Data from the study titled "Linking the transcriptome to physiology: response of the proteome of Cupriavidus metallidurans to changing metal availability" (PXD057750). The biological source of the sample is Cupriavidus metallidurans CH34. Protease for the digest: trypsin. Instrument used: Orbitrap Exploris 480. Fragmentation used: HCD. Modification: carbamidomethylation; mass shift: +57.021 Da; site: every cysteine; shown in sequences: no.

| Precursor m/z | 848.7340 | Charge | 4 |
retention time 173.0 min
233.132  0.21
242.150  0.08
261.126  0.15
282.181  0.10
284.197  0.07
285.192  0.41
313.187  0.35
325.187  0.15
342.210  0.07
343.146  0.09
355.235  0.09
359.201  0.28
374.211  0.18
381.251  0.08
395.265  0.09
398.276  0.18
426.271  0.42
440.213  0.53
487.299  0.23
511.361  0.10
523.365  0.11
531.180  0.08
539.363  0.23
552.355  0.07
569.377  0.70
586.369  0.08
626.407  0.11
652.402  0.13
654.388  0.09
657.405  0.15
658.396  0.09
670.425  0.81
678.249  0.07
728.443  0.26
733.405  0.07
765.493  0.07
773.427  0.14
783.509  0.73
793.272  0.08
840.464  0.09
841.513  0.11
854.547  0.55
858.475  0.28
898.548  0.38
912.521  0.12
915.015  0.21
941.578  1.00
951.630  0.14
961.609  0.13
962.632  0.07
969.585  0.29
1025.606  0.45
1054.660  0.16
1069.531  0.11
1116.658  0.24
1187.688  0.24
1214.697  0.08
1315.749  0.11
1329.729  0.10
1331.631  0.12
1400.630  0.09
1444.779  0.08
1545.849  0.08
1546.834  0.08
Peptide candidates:
#1 M[+15.9949]LIEKPLALPLNDVLGLTEQAFAGIAAVKPSR [99%]
Mods: oxidation on M1 | Formula: C154H259N39O44S | Theoretical neutral mass: 3390.8949 Da | Precursor error: +3.5 ppm | Matched intensity: 43% | Cleavages seen: 18 of 31 | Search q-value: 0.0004 | Protein: Glycine--tRNA ligase beta subunit (glyS, Q1LR94) | Species: Cupriavidus metallidurans | Observed mass: 3390.907 Da | Order taken from the database: M1-L2, E4-A8, P10-V14, G16-L17, G24-I25, P30-R32
Annotated peaks: 233.132 a2 | 242.150 int AGI | 261.126 b2 | 282.181 int PLA | 284.197 int LGL | 313.187 int KPS | 325.187 int PLN | 355.235 int IAAV | 359.201 y3 | 374.211 b3 | 395.265 int PLAL | 440.213 int PLND | 487.299 y4 | 586.369 y5 | 657.405 y6 | 728.443 y7 | 773.427 y15++ | 858.475 y17++ | 898.548 y9 | 912.521 b8 | 915.015 y18++ | 961.609 b9-CH4SO | 969.585 y10 | 1025.606 b9 | 1116.658 y11 | 1187.688 y12 | 1315.749 y13 | 1444.779 y14 | 1545.849 y15